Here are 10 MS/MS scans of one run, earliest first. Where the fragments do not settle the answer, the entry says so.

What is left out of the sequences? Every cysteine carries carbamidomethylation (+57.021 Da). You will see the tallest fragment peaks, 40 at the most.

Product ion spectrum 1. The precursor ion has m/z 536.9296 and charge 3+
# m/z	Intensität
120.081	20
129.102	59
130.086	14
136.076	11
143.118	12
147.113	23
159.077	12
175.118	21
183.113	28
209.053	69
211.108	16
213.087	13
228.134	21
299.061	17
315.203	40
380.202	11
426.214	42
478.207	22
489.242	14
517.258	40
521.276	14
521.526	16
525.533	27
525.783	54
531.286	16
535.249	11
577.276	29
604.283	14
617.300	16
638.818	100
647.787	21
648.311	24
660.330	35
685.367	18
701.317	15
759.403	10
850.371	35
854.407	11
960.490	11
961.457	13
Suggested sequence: KSNTIQSDGISDSEK, 55%
Annotated peaks: 129.102 -> y1-H2O; 850.371 -> y8; 660.330 -> y6-H2O; 147.113 -> y1; 478.207 -> y4; 130.086 -> y1-NH3; 380.202 -> b7^2; 759.403 -> b7

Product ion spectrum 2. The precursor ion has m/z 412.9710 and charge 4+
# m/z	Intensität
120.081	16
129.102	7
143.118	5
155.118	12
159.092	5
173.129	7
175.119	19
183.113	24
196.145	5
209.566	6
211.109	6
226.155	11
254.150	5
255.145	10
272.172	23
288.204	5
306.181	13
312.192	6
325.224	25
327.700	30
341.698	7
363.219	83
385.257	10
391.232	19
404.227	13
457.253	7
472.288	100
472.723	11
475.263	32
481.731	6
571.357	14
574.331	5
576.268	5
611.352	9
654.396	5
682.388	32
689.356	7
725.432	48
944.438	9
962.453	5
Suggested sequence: no confident match

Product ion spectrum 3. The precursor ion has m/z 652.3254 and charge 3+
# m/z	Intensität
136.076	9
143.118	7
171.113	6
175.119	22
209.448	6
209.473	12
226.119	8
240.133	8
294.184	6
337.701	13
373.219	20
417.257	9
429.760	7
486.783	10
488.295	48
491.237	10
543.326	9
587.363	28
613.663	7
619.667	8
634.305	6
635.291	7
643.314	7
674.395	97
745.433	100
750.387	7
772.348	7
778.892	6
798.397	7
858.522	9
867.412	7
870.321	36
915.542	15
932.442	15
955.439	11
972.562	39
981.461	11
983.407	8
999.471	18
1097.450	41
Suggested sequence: QEPREEPCALGAQSVKR, 25%; or QEPREEPCALAGQSVKR, 5%
These differ by one swap of neighbours.
Annotated peaks under the best match: 745.433 -> y7; 1097.450 -> b9; 175.119 -> y1; 373.219 -> y7^2; 858.522 -> y8; 429.760 -> y8^2

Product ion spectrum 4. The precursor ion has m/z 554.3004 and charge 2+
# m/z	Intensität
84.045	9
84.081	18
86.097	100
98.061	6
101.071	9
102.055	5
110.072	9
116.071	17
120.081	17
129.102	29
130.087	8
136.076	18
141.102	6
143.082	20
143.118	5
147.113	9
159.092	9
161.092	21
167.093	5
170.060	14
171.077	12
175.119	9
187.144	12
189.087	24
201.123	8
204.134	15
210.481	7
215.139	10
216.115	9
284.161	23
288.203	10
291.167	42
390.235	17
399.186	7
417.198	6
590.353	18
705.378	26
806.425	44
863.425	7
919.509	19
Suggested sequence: KACSASSKIR, 55%; or AALM[Oxidation]DSLSRK, 10%
The fragments do not clearly separate these candidates.
Annotated peaks under the best match: 86.097 -> immonium L/I; 84.081 -> immonium K-NH3; 590.353 -> y5; 288.203 -> y2; 175.119 -> y1

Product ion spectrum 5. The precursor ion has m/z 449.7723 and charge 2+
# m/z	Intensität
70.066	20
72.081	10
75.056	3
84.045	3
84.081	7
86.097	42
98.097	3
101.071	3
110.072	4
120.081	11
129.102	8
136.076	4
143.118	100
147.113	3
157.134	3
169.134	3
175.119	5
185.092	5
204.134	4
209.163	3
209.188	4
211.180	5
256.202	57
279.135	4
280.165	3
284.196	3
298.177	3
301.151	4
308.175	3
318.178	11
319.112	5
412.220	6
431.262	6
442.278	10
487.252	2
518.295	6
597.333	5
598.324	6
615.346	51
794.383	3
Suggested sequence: GIISPVGGAK, 60%; or GIIPSVGGAK, 10%
These differ by one swap of neighbours.
Annotated peaks under the best match: 143.118 -> a2; 256.202 -> a3; 615.346 -> y7; 86.097 -> immonium L/I; 70.066 -> immonium P; 72.081 -> immonium V; 129.102 -> y1-H2O; 84.081 -> immonium K-NH3; 598.324 -> y7-NH3; 431.262 -> y5; 597.333 -> y7-H2O; 185.092 -> internal SP; 147.113 -> y1; 280.165 -> internal ISP-H2O; 298.177 -> internal ISP; 308.175 -> y7^2; 284.196 -> b3

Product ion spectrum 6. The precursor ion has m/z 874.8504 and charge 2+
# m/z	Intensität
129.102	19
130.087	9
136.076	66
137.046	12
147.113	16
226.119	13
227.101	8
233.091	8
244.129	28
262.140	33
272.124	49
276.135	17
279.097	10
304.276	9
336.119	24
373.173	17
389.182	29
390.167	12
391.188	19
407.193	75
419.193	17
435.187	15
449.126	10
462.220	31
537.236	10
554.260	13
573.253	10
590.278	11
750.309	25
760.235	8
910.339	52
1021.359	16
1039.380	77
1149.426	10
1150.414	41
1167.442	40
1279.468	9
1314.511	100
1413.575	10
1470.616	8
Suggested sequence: YNGVFQECCQAEDK picked at isotope +1, 90%
Annotated peaks: 1314.511 -> y10; 1039.380 -> y8; 136.076 -> immonium Y; 910.339 -> y7; 1150.414 -> y9-NH3; 1167.442 -> y9; 262.140 -> y2; 462.220 -> y4; 244.129 -> y2-H2O; 750.309 -> y6; 129.102 -> y1-H2O; 276.135 -> internal FQ; 373.173 -> y3-H2O; 147.113 -> y1; 590.278 -> y5; 449.126 -> internal CCQ; 1149.426 -> y9-H2O; 573.253 -> y5-NH3; 1413.575 -> y11; 130.087 -> y1-NH3

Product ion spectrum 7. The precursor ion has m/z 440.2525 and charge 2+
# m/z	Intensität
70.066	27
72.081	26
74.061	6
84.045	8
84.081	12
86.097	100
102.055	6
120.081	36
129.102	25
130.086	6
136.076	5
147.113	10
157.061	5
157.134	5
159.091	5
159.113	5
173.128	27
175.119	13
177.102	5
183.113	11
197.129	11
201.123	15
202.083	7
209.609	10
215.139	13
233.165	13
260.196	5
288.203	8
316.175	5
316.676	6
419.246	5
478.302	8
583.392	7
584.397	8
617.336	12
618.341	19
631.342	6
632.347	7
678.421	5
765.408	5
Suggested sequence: SNSLAFIK, 70%
Annotated peaks: 86.097 -> immonium L/I; 120.081 -> immonium F; 129.102 -> y1-H2O; 84.081 -> immonium K-NH3; 147.113 -> y1; 478.302 -> y4; 202.083 -> b2; 130.086 -> y1-NH3; 678.421 -> y6; 260.196 -> y2

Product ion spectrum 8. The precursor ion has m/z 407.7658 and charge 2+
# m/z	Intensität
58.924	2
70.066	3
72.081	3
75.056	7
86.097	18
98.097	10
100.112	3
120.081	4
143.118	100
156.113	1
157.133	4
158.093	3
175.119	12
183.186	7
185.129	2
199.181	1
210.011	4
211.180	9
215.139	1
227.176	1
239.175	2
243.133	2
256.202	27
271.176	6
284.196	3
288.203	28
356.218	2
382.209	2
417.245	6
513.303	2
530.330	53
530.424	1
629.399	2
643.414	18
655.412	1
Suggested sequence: no confident match

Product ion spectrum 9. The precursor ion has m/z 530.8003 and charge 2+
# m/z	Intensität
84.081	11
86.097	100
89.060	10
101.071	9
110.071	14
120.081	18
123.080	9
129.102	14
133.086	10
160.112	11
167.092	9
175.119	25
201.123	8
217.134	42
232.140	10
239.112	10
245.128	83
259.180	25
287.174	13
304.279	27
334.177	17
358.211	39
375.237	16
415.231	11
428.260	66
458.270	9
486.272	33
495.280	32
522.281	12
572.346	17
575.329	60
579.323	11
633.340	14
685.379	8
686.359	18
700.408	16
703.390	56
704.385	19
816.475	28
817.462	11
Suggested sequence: MLLGQKSQR, 30%
Annotated peaks: 86.097 -> immonium L/I; 245.128 -> b2; 703.390 -> y6; 217.134 -> a2; 358.211 -> b3; 816.475 -> y7; 175.119 -> y1; 686.359 -> y6-NH3; 522.281 -> precursor-NH3^2; 84.081 -> immonium K-NH3; 415.231 -> b4; 101.071 -> immonium Q; 685.379 -> y6-H2O

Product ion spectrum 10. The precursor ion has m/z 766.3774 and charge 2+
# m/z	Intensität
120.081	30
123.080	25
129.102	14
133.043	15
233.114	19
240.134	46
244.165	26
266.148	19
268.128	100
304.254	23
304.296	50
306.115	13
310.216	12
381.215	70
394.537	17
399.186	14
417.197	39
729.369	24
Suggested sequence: DPSVLYQYQPHGK, 60%
Annotated peaks: 729.369 -> y6; 399.186 -> b4; 129.102 -> y1-H2O

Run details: Proteolytic enzyme: trypsin. Tandem mass spectra were obtained on Q Exactive.